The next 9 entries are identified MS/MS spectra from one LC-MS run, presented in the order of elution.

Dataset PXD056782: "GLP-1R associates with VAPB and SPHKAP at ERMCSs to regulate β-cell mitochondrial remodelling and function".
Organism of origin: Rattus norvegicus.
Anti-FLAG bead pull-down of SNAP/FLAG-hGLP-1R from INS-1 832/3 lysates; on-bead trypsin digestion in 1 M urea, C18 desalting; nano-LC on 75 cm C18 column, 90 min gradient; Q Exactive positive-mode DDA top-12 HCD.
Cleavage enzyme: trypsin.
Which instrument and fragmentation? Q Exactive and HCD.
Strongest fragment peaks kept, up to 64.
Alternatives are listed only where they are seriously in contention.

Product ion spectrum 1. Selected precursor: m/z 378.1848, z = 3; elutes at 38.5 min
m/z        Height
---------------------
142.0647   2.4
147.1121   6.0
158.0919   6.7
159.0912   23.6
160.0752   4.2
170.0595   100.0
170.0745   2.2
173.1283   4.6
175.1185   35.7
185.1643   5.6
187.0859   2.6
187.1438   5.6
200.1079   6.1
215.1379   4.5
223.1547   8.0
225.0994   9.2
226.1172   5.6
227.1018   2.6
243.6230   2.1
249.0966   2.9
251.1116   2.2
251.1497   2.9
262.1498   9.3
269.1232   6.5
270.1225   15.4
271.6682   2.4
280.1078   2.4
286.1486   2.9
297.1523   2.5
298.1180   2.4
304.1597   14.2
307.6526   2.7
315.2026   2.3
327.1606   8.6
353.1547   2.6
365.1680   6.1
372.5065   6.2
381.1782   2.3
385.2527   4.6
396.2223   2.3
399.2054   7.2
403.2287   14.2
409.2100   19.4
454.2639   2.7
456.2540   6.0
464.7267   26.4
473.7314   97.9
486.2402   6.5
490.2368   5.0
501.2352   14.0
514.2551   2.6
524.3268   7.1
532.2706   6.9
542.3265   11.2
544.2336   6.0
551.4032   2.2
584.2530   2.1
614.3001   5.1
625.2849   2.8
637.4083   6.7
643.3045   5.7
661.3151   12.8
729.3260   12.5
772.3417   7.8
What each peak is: 175.1185 is y1 +R | 304.1597 is y2 +E | 403.2287 is y3 +V | 532.2706 is y4 +E | 661.3151 is y5 +E | 409.2100 is y6++ +R | 473.7314 is y7++ +E | 158.0919 is y1-NH3 | 286.1486 is y2-H2O | 514.2551 is y4-H2O | 643.3045 is y5-H2O | 464.7267 is y7-H2O++ | 298.1180 is b2-H2O | 372.5065 is precursor-NH3+++ | 544.2336 is int. EREE | 159.0912 is imm. W
Sequence: WEREEVER
Confidence: 98%
Lower-ranked matches: none
Monoisotopic mass: 1131.5309 Da | Neutral mass: 1131.533 Da | Stretches of unproven order: none

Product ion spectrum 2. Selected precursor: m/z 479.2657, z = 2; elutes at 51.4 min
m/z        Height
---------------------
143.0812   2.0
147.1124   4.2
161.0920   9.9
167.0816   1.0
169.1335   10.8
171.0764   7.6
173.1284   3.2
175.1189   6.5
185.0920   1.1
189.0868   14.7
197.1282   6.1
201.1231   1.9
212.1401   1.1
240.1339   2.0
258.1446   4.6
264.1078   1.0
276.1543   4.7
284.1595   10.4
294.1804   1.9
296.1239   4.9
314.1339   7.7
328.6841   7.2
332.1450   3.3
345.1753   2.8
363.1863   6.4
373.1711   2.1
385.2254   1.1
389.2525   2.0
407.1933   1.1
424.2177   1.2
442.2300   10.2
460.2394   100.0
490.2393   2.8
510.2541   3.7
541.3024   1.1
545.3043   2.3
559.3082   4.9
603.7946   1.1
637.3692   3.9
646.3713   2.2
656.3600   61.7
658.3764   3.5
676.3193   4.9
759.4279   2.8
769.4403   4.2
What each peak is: 147.1124 is y1 +K | 276.1543 is y2 +E | 363.1863 is y3 +S | 460.2394 is y4 +P | 559.3082 is y5 +V | 656.3600 is y6 +P | 328.6841 is y6++ | 769.4403 is y7 +I | 385.2254 is y7++ | 189.0868 is b2 +TS | 258.1446 is y2-H2O | 345.1753 is y3-H2O | 442.2300 is y4-H2O | 541.3024 is y5-H2O | 171.0764 is b2-H2O | 284.1595 is b3-H2O | 161.0920 is a2 | 167.0816 is int. PS-H2O | 169.1335 is int. PV-CO | 173.1284 is int. SI-CO | 185.0920 is int. PS | 197.1282 is int. PV | 201.1231 is int. SI | 294.1804 is int. PVP | 296.1239 is int. PSE-H2O | 314.1339 is int. PSE | 510.2541 is int. PVPSE
Sequence: TSIPVPSEK
Confidence: 99%
Lower-ranked matches: none
Monoisotopic mass: 956.5179 Da | Source protein: RNA binding motif protein 6 (Rbm6, A0A8I6A326) | Location: 580-588 | Neutral mass: 956.517 Da | Stretches of unproven order: T1-S2

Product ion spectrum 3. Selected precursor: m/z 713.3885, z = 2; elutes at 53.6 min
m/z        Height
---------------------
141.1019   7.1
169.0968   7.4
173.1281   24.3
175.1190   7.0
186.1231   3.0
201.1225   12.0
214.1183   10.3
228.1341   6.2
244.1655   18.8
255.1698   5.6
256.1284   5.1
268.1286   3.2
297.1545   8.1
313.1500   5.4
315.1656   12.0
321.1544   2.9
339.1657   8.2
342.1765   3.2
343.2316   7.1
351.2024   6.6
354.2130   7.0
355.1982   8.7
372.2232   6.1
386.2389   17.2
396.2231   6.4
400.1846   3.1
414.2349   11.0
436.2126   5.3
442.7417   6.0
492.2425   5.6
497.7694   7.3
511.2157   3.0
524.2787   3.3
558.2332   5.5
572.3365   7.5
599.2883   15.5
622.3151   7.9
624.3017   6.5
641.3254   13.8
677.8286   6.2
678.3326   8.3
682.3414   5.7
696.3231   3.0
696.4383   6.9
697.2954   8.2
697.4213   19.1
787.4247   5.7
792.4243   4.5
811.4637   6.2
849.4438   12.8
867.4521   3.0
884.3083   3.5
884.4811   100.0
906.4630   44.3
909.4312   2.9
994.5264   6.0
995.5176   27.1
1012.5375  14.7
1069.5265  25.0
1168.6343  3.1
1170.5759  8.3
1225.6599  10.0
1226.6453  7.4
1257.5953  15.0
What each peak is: 244.1655 is y2 +PK | 372.2232 is y3 +Q | 572.3365 is y5 +SI | 787.4247 is y7 +SQ | 884.4811 is y8 +P | 442.7417 is y8++ | 1012.5375 is y9 +Q | 1168.6343 is y11 +GV | 1225.6599 is y12 +G | 201.1225 is b2 +SL | 315.1656 is b4 +GG | 414.2349 is b5 +V | 354.2130 is y3-H2O | 355.1982 is y3-NH3 | 867.4521 is y8-NH3 | 994.5264 is y9-H2O | 995.5176 is y9-NH3 | 497.7694 is y9-H2O++ | 297.1545 is b4-H2O | 396.2231 is b5-H2O | 524.2787 is b6-H2O | 622.3151 is b7-NH3 | 173.1281 is a2 | 386.2389 is a5 | 214.1183 is int. GGV | 228.1341 is int. VQ | 313.1500 is int. QPS | 342.1765 is int. GGVQ | 400.1846 is int. PSQS | 641.3254 is int. PSQSIQ
Sequence: SLGGVQPSQSIQPK
Confidence: 99%
Lower-ranked matches: none
Monoisotopic mass: 1424.7623 Da | Neutral mass: 1424.762 Da | Stretches of unproven order: S1-L2, S8-Q9, S10-I11, P13-K14

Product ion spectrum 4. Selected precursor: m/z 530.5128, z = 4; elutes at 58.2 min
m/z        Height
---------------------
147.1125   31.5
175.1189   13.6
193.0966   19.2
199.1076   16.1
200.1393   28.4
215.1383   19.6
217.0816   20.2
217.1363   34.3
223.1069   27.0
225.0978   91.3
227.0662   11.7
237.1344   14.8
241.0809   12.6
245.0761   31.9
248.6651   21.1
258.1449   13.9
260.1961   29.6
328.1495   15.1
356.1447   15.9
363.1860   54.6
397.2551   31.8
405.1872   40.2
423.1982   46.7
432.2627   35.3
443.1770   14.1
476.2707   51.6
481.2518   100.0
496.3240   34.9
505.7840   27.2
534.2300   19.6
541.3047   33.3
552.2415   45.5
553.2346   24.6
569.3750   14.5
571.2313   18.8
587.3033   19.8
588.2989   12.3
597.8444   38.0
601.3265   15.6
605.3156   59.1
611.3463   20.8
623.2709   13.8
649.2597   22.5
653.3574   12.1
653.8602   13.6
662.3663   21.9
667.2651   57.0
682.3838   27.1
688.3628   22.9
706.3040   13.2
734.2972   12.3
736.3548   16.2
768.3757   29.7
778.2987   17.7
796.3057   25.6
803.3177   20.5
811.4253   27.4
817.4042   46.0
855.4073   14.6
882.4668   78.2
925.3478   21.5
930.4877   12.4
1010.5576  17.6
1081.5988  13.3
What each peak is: 147.1125 is y1 +K | 260.1961 is y2 +I | 397.2551 is y3 +H | 496.3240 is y4 +V | 248.6651 is y4++ | 611.3463 is y5 +D | 682.3838 is y6 +A | 811.4253 is y7 +E | 882.4668 is y8 +A | 1010.5576 is y9 +K | 505.7840 is y9++ | 1081.5988 is y10 +A | 541.3047 is y10++ | 597.8444 is y11++ +I | 662.3663 is y12++ +E | 225.0978 is b2 +HS | 423.1982 is b4 +PT | 552.2415 is b5 +E | 667.2651 is b6 +D | 796.3057 is b7 +E | 925.3478 is b8 +E | 653.3574 is y12-H2O++ | 405.1872 is b4-H2O | 534.2300 is b5-H2O | 649.2597 is b6-H2O | 778.2987 is b7-H2O | 199.1076 is int. PT | 200.1393 is int. AK | 217.0816 is int. ED-CO | 227.0662 is int. ED-H2O | 237.1344 is int. VH | 245.0761 is int. ED | 328.1495 is int. PTE | 443.1770 is int. PTED | 653.8602 is y12-H2O++ iso1
Sequence: HSPTEDEEIAKAEADVHIK
Confidence: 99%
Lower-ranked matches: none
Monoisotopic mass: 2118.0229 Da | Source protein: Microtubule-associated protein 1B (Map1b, P15205) | Location: 962-980 | Neutral mass: 2118.022 Da | Stretches of unproven order: H1-S2, P3-T4

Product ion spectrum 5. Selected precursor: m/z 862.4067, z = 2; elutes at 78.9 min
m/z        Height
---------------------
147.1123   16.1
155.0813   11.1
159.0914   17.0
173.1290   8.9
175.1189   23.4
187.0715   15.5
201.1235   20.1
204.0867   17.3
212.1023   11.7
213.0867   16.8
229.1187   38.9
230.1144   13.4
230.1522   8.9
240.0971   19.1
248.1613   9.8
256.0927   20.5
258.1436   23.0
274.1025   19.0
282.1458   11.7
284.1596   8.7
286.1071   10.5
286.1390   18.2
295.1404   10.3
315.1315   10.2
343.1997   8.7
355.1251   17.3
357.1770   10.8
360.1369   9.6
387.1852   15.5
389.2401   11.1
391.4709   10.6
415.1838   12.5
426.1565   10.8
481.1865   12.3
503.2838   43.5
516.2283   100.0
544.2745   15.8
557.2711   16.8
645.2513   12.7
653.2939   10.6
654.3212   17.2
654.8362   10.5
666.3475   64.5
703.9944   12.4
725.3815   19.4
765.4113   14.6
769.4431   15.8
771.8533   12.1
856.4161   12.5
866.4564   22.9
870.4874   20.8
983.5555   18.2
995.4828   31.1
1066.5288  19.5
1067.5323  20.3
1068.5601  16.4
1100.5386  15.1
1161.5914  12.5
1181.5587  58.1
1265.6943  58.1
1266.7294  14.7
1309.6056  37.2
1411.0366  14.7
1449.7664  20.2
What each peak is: 147.1123 is y1 +K | 389.2401 is y3 +LE | 503.2838 is y4 +N | 666.3475 is y5 +Y | 765.4113 is y6 +V | 866.4564 is y7 +T | 1066.5288 is y9 +AE | 1181.5587 is y10 +D | 1309.6056 is y11 +Q | 187.0715 is b2 +AD | 286.1390 is b3 +V | 415.1838 is b4 +E | 258.1436 is a3 | 387.1852 is a4 | 315.1315 is int. QDA | 357.1770 is int. VEQ | 1067.5323 is y9 iso1
Sequence: ADVEQDAETVYNLEK
Confidence: 99%
Lower-ranked matches: none
Monoisotopic mass: 1722.7948 Da | Source protein: E3 ubiquitin-protein ligase listerin (Ltn1, F1M9Q3) | Location: 502-516 | Neutral mass: 1722.799 Da | Stretches of unproven order: A1-D2, A7-E8, L13-E14

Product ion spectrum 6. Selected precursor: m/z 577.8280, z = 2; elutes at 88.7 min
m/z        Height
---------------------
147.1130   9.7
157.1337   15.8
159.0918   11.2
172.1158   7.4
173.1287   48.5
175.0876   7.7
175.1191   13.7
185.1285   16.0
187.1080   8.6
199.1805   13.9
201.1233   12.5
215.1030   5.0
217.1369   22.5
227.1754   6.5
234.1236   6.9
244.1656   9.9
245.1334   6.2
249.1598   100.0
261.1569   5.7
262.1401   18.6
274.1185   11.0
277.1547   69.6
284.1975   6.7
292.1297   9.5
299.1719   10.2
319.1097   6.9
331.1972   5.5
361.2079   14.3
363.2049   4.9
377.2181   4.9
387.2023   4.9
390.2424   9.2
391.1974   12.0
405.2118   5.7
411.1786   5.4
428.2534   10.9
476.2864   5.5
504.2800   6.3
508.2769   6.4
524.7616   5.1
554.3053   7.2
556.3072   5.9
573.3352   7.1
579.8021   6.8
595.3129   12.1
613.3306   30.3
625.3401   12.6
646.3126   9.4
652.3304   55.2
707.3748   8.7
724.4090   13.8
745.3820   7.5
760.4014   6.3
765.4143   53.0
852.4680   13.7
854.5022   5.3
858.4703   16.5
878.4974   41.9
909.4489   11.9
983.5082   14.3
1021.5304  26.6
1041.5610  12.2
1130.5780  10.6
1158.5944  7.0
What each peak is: 147.1130 is y1 +K | 262.1401 is y2 +D | 361.2079 is y3 +V | 508.2769 is y4 +F | 595.3129 is y5 +S | 652.3304 is y6 +G | 765.4143 is y7 +I | 878.4974 is y8 +I | 1041.5610 is y9 +Y | 277.1547 is b2 +IY | 390.2424 is b3 +I | 249.1598 is a2 | 187.1080 is int. VD-CO | 199.1805 is int. II-CO | 215.1030 is int. VD | 227.1754 is int. II | 274.1185 is int. GSF-H2O | 284.1975 is int. IIG | 292.1297 is int. GSF | 391.1974 is int. GSFV | 405.2118 is int. IGSF
Sequence: IYIIGSFVDK
Confidence: 99%
Lower-ranked matches: none
Monoisotopic mass: 1153.6383 Da | Source protein: tRNA methyltransferase 10 homolog C (Trmt10c, Q5U2R4) | Location: 301-310 | Neutral mass: 1153.641 Da | Stretches of unproven order: none

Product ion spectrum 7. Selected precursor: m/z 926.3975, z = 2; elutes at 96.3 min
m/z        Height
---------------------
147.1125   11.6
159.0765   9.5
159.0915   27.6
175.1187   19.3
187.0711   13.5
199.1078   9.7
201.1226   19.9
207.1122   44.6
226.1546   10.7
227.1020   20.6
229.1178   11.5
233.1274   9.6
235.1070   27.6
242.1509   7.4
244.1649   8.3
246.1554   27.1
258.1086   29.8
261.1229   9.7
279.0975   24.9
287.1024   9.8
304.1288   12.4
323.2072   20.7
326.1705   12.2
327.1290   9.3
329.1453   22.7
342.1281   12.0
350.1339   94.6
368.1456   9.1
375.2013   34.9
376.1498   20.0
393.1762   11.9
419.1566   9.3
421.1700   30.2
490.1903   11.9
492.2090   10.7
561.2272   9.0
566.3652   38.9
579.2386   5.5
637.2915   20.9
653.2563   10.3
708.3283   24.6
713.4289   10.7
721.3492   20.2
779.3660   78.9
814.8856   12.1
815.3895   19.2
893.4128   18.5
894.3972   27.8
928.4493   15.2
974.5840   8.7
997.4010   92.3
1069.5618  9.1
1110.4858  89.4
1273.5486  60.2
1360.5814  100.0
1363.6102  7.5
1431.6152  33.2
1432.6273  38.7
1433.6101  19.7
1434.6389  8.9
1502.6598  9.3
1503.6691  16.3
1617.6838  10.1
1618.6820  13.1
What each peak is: 175.1187 is y1 +R | 246.1554 is y2 +A | 375.2013 is y3 +E | 637.2915 is y5 +FD | 708.3283 is y6 +A | 779.3660 is y7 +A | 894.3972 is y8 +D | 997.4010 is y9 +C | 1110.4858 is y10 +L | 1273.5486 is y11 +Y | 1360.5814 is y12 +S | 1431.6152 is y13 +A | 1502.6598 is y14 +A | 1617.6838 is y15 +D | 235.1070 is b2 +AY | 350.1339 is b3 +D | 421.1700 is b4 +A | 492.2090 is b5 +A | 579.2386 is b6 +S | 561.2272 is b6-H2O | 207.1122 is a2 | 393.1762 is a4 | 159.0765 is int. AS | 187.0711 is int. DA | 258.1086 is int. DAA | 279.0975 is int. YD | 1432.6273 is y13 iso1 | 1503.6691 is y14 iso1 | 1618.6820 is y15 iso1
Sequence: AYDAASYLCDAAFDEAR
Confidence: 99%
Lower-ranked matches: none
Monoisotopic mass: 1850.7781 Da | Source protein: Solute carrier family 25 member 3 (Tmpo, A0A8I6AFR4) | Location: 619-635 | Neutral mass: 1850.780 Da | Stretches of unproven order: A1-Y2, F13-D14

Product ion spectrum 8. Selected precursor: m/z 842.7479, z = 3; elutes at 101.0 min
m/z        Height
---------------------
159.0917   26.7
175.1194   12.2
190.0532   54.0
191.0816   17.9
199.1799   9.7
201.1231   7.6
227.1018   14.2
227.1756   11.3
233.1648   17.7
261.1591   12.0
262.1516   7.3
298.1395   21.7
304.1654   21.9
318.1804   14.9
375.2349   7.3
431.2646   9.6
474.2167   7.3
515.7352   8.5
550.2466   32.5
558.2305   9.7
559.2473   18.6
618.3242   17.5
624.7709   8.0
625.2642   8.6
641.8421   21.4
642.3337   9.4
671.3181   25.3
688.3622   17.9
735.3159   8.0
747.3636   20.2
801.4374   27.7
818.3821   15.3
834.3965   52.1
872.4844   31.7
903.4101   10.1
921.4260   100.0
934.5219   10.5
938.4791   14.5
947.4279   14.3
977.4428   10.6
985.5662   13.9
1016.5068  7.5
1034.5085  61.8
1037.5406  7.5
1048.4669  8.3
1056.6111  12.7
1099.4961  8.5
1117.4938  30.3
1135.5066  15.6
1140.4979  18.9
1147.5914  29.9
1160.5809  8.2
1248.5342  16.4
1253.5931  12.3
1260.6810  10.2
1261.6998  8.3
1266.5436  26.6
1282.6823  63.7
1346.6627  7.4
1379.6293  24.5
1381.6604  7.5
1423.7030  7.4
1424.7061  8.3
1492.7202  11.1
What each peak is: 175.1194 is y1 +R | 262.1516 is y2 +S | 375.2349 is y3 +L | 618.3242 is y5 +NE | 747.3636 is y6 +E | 834.3965 is y7 +S | 921.4260 is y8 +S | 1034.5085 is y9 +I | 1147.5914 is y10 +L | 1260.6810 is y11 +L | 558.2305 is b5 | 671.3181 is b6 +I | 818.3821 is b7 +F | 947.4279 is b8 +E | 474.2167 is b8++ | 1048.4669 is b9 +T | 1135.5066 is b10 +S | 1266.5436 is b11 +M | 1379.6293 is b12 +L | 1492.7202 is b13 +L | 903.4101 is y8-H2O | 1016.5068 is y9-H2O | 515.7352 is b9-H2O++ | 1117.4938 is b10-H2O | 559.2473 is b10-H2O++ | 1248.5342 is b11-H2O | 624.7709 is b11-H2O++ | 199.1799 is int. LL-CO | 201.1231 is int. IS | 227.1756 is int. LL | 233.1648 is int. IF-CO | 261.1591 is int. IF
Sequence: HYGAEIFETSMLLISSENELSR
Confidence: 99%
Lower-ranked matches: none
Monoisotopic mass: 2525.2108 Da | Source protein: Tyrosine-protein kinase (Jak1, A6JRN2) | Location: 280-301 | Neutral mass: 2525.222 Da | Stretches of unproven order: H1-E5, N18-E19

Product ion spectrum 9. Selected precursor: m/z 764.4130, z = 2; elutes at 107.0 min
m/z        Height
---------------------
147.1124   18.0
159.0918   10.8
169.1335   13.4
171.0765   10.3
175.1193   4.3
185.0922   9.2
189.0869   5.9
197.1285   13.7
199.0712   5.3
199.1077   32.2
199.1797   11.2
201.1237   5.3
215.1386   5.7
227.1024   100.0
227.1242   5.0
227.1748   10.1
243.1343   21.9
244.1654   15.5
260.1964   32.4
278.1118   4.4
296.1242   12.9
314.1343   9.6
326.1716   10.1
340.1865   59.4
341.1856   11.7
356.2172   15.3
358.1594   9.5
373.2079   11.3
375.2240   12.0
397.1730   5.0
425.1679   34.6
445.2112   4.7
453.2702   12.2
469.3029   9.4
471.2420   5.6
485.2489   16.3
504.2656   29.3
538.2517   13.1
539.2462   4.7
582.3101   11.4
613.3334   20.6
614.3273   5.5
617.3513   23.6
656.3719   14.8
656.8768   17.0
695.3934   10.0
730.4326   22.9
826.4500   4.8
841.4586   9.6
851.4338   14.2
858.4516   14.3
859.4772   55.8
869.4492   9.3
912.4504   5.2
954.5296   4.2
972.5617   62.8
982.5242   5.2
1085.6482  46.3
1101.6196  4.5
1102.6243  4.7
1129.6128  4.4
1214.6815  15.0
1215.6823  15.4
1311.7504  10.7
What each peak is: 147.1124 is y1 +K | 260.1964 is y2 +L | 375.2240 is y3 +D | 504.2656 is y4 +E | 617.3513 is y5 +I | 730.4326 is y6 +L | 859.4772 is y7 +E | 972.5617 is y8 +L | 1085.6482 is y9 +L | 1214.6815 is y10 +E | 1311.7504 is y11 +P | 656.3719 is y11++ | 314.1343 is b3 +ESP | 841.4586 is y7-H2O | 199.0712 is b2-H2O | 296.1242 is b3-H2O | 425.1679 is b4-H2O | 538.2517 is b5-H2O | 189.0869 is a2 | 185.0922 is int. SP | 199.1077 is int. PE-CO | 199.1797 is int. LL-CO | 215.1386 is int. EL-CO | 227.1024 is int. PE | 227.1748 is int. LL | 243.1343 is int. EL | 340.1865 is int. PEL | 356.2172 is int. ELL | 358.1594 is int. IED | 453.2702 is int. PELL | 469.3029 is int. LLEL | 471.2420 is int. LIED | 582.3101 is int. PELLE | 695.3934 is int. PELLEL | 656.8768 is y11++ iso1 | 1215.6823 is y10 iso1
Sequence: ESPELLELIEDLK
Confidence: 99%
Lower-ranked matches: none
Monoisotopic mass: 1526.8080 Da | Source protein: Something about silencing protein 10 (Utp3, Q6AXX4) | Location: 218-230 | Neutral mass: 1526.811 Da | Stretches of unproven order: E1-S2